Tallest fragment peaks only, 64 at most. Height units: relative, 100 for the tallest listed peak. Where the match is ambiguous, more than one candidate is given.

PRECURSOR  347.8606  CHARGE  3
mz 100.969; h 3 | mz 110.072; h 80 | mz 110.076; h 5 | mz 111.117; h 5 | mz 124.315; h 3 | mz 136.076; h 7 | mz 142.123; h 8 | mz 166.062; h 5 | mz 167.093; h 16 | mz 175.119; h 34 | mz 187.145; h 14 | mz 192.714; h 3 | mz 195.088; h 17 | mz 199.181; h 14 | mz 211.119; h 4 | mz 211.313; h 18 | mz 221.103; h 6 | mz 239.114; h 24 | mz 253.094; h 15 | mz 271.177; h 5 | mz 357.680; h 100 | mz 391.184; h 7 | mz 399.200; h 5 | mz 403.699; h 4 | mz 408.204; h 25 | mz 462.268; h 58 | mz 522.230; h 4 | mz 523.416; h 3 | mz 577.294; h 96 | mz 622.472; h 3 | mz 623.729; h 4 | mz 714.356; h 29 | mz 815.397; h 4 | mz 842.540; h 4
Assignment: ILTHDSSIR
Match confidence: 0.99
Next best: none
PTMs: none
Error: -1.4 ppm
Matched intensity: 79%
Bond coverage: 5 of 8
Protein: Fibrinogen gamma chain (FGG, P02679)
Taxon: Homo sapiens
Residues the ladder does not order: S6-I8
What each peak is: y1 175.119 | y4 462.268 | y5 577.294 | y6 714.356 | y6++ 357.680 | y7 815.397 | y7++ 408.204 | y2-NH3 271.177 | y7-H2O++ 399.200 | a2 199.181 | internal TH-CO 211.119 | internal TH-H2O 221.103 | internal TH 239.114 | internal HD 253.094 | imm H 110.072

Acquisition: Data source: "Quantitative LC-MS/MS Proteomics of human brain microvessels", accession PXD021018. Biological source: Homo sapiens. Protease used: trypsin. Acquired on Q Exactive HF with HCD.